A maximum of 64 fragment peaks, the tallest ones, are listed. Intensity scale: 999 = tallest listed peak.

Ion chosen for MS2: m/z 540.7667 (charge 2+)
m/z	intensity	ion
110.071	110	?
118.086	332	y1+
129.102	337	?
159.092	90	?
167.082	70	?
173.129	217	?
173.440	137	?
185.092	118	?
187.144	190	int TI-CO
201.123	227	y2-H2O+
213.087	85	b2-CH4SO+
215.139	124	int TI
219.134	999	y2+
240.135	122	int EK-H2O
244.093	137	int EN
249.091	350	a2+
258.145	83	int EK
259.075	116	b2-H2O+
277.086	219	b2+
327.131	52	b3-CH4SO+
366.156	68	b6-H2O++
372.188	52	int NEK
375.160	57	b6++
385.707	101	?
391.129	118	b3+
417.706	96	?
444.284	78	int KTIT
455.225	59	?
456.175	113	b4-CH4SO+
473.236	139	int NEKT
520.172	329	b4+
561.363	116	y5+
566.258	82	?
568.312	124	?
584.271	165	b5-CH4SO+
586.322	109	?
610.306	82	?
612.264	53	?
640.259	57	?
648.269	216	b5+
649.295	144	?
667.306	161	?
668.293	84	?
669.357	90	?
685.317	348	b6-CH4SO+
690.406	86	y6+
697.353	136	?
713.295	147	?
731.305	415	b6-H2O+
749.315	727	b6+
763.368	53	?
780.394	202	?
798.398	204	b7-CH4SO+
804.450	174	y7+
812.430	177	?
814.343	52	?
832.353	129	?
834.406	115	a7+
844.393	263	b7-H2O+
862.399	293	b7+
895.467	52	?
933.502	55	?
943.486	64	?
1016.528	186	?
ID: M(+15.99)ENEKTITV [0.99]
Molecular formula: C44H77N11O18S
Calculated mass: 1079.5169 Da
Explained intensity: 67%
Bond coverage: 7 of 8
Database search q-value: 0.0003
Protein: Receptor-type tyrosine-protein phosphatase eta (PTPRJ, Q12913)
Organism: Homo sapiens
Order not fixed by the main ion series: M1-E2

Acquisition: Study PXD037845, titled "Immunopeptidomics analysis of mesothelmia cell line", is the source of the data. This sample is of Homo sapiens origin. The analysis was done without digesting the sample with a protease. Recorded on Orbitrap Fusion.